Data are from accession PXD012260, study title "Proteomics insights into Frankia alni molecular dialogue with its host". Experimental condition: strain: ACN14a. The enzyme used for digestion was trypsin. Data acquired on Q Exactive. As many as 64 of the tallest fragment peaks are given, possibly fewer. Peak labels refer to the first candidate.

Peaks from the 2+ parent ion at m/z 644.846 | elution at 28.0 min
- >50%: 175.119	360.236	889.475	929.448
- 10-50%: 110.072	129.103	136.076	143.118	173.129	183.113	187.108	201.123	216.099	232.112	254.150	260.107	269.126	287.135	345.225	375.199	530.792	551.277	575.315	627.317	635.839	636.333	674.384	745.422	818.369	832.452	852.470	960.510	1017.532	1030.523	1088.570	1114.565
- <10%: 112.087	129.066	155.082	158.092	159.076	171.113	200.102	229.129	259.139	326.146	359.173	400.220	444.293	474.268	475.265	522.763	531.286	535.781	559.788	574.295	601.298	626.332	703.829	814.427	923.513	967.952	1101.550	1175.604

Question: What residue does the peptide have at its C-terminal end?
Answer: Arginine [R].

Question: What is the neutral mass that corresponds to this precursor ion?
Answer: 1287.677 Da, calculated as (m/z − 1.00728) × 2.

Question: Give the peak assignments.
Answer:
y(1) +R 175.119
y(3) +AE 375.199
y(4) +V 474.268
y(5) +T 575.315
y(6) +V 674.384
y(7) +A 745.422
y(8) +S 832.452
y(9) +G 889.475
y(10) +A 960.510
y(11) +G 1017.532
y(12) +A 1088.570
y(13) +S 1175.604
b(2) +LS 201.123
b(5) +AGA 400.220
b(13) 1114.565
y(1)-NH3 158.092
y(2)-NH3 287.135
y(12)-H2O 2+ 535.781
b(2)-H2O 183.113
b(3)-H2O 254.150
a(2) 173.129
p-H2O 2+ 635.839
p-NH3 2+ 636.333
int AG 129.066
int AV-CO 143.118
int SA 159.076
int AV 171.113
int AGA 200.102
int SAG 216.099
immonium R-NH3 112.087

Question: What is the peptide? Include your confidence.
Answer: LSAGAGSAVTVAER
Match confidence: very strong, 99%
Probably mixed in: C[Carbamidomethyl]VVLEDSPSGAR/2 at m/z 645.31, with b(2) 260.107, b(3) 359.173, y(6) 574.295, b(5) 601.298, y(8) 818.369, y(10) 1030.523